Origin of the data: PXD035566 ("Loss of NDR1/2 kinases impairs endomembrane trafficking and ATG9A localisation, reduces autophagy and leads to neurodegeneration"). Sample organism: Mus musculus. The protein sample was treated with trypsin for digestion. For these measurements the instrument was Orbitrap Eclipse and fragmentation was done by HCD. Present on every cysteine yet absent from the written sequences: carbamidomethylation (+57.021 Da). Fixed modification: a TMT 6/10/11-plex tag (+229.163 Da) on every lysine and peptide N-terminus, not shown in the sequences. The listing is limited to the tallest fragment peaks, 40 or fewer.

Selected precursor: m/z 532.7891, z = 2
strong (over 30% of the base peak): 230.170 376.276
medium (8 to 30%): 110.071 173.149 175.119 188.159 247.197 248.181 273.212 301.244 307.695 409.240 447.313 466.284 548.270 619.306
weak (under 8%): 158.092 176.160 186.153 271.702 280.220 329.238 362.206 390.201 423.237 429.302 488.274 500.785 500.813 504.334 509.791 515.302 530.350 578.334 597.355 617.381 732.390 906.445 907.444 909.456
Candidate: CSAALASR
Probability: 99%
Monoisotopic mass: 1063.5647 Da; Matched intensity: 40%; Backbone bonds with an ion: 5 of 7; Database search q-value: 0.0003; From protein: Vitamin K epoxide reductase complex subunit 1-like protein 1 (Vkorc1l1, Q6TEK5); Location: 58-65; Taxon: Mus musculus; Residues whose order the peaks leave open: S2-A3, A6-S7
Fragment matches: 230.170 intact tag, 619.306 b4, 175.119 y1, 548.270 b3, 732.390 b5, 158.092 y1-NH3, 390.201 b1, 362.206 a1